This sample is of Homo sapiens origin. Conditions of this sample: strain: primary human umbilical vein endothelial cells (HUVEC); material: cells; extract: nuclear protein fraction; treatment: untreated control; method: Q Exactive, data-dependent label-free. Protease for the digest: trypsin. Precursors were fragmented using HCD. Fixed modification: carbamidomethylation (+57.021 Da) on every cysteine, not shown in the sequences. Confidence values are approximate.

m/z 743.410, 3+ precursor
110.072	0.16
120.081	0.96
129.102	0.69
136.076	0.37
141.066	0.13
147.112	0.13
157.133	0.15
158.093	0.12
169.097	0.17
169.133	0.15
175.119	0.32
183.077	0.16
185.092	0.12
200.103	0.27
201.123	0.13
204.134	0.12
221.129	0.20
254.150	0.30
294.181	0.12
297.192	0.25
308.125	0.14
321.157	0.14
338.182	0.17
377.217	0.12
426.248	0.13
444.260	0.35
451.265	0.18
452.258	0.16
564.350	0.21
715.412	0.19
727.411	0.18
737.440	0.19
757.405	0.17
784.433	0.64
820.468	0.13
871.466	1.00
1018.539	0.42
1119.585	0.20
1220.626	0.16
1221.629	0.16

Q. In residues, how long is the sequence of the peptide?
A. 20 residues long.

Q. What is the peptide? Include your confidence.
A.
1. GTIPAKFPPVTTFSGYLLYR | high

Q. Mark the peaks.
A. 120.081 -> imm F, 136.076 -> imm Y, 141.066 -> b2-H2O, 158.093 -> y1-NH3, 169.097 -> internal PA, 175.119 -> y1, 201.123 -> internal VT, 254.150 -> b3-H2O, 294.181 -> internal PPV, 297.192 -> internal PAK, 308.125 -> internal SGY, 321.157 -> y2-NH3, 338.182 -> y2, 444.260 -> internal PAKF, 451.265 -> y3, 564.350 -> y4, 715.412 -> b7, 727.411 -> y5, 757.405 -> y13^2+, 784.433 -> y6, 871.466 -> y7, 1018.539 -> y8, 1119.585 -> y9, 1220.626 -> y10, 1221.629 -> y10 isotope

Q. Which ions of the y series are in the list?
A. y1, y2, y3, y4, y5, y6, y7, y8, y9, y10 and y13.